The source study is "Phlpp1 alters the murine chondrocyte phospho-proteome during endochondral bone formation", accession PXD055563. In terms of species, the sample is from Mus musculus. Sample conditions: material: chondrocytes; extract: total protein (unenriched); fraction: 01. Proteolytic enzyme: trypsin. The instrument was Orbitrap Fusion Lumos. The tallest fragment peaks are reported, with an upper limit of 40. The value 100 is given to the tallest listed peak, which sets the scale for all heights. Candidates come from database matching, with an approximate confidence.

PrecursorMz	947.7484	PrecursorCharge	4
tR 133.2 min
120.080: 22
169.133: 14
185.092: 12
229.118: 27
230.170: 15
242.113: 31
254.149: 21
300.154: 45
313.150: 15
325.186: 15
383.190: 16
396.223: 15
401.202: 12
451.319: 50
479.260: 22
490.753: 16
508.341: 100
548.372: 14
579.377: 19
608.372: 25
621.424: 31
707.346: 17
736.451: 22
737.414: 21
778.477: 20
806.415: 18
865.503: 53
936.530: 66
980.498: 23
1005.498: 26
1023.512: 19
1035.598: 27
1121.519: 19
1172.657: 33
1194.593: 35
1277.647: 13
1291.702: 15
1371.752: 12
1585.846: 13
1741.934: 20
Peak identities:
m/z 120.080: Imm-F
m/z 229.118: b2+
m/z 254.149: int PVG
m/z 300.154: b3+
m/z 325.186: int PVGA
m/z 396.223: int PVGAA
m/z 401.202: int DALT
m/z 451.319: y1+
m/z 508.341: y2+
m/z 621.424: y3+
m/z 736.451: y4+
m/z 936.530: y6+
m/z 1005.498: b10-H2O+
m/z 1023.512: b10+
m/z 1035.598: y7+
m/z 1172.657: y8+
m/z 1371.752: y10+
m/z 1585.846: y12+
m/z 1741.934: y14+
Putative peptide: LDALTTGFGFPVGAATLADEVGVDVAQHVAEDLGK[+304.2071], probability 85%
Modifications: a TMTpro tag on K35
Chemical formula: C163[13C]7H268N40[15N]2O55
Calculated mass: 3786.9641 Da
Precursor error: +0.1 ppm
Explained intensity: 57%
Cleavages seen: 13 of 34
Source protein: Trifunctional enzyme subunit alpha, mitochondrial (Hadha, Q8BMS1)
Location: 571-605
Taxon: Mus musculus
Residues the ladder does not order: L1-D2, L4-F10, P11-V21, G22-V23, D24-V25, A26-Q27, A30-E31